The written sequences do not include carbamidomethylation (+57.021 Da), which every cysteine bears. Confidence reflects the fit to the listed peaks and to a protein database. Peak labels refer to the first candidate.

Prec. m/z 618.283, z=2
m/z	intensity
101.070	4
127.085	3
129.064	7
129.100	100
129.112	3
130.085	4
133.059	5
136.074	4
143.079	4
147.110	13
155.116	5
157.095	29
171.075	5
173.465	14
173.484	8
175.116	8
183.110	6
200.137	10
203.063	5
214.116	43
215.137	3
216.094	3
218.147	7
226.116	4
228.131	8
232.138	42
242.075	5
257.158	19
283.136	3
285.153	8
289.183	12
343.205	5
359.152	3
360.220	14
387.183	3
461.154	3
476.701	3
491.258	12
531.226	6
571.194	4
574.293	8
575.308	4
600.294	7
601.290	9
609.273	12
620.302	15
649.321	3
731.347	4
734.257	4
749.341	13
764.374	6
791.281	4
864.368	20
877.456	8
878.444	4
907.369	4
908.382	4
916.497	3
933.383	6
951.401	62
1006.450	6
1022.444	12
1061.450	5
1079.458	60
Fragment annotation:
ion	m/z
y1 +K	147.11
y2 +A	218.15
y3 +A	289.18
y4 +A	360.22
y5 +M	491.26
y6 +E	620.30
y7 +E	749.34
y8 +D	864.37
y9 +S	951.40
y10 +A	1022.44
y11 +G	1079.46
b2 +GV	157.10
b3 +G	214.12
b4 +A	285.15
y1-NH3	130.09
y2-H2O	200.14
y9-H2O	933.38
y11-H2O	1061.45
y11-H2O²⁺	531.23
a2	129.10
a4	257.16
precursor-H2O²⁺	609.27
internal-GA-CO	101.07
internal-GA	129.06
internal-AA	143.08
internal-SD	203.06
internal-GAS	216.09
internal-VGA	228.13
Best hit: GVGASDEEMAAAK
Posterior probability: 0.99
Formula: C49H82N14O21S
Monoisotopic mass: 1234.5500 Da
Intensity explained: 70%
Observed mass: 1234.551 Da
Order not shown by the fragments: G1-V2

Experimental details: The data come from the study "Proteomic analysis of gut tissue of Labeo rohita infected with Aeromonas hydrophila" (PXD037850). Sample origin: Labeo rohita. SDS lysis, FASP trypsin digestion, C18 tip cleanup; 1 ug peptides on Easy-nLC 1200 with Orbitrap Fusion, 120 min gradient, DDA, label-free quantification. Sample conditions: material: intestine tissue; treatment: vehicle (PBS injection); time: 48 hours post infection. The enzyme used for digestion was trypsin. Which instrument and fragmentation? Orbitrap Fusion and HCD.